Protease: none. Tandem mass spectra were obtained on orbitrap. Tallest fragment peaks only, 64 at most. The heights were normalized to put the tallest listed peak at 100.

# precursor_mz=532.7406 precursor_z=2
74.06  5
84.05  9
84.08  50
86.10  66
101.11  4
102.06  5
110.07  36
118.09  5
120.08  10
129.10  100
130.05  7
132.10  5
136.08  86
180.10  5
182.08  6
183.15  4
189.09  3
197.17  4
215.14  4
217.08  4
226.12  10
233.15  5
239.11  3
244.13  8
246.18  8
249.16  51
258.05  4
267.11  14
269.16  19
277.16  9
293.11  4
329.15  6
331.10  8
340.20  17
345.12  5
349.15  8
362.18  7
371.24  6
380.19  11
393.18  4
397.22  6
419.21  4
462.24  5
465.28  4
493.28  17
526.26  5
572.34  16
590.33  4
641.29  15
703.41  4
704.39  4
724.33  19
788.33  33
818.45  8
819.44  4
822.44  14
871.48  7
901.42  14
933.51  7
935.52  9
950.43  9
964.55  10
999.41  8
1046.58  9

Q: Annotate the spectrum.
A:
ion	m/z
immonium E-H2O	84.05
immonium L/I	86.10
immonium E	102.06
immonium H	110.07
y1	132.10
immonium Y	136.08
a2	249.16
y2	269.16
b2	277.16
y3	340.20
y4	397.22
y5	526.26
y6	641.29
y7-CH4SO	724.33
y7	788.33
y8	901.42

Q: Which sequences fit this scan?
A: YLM(ox)DEGAHL
Match confidence: very strong
Another precursor seems to contribute: HELIPGGKTI, 2+, precursor 532.81. Ions: y2 233.15, b2 267.11, b3 380.19, b4 493.28, y6 572.34, b5 590.33, b9 933.51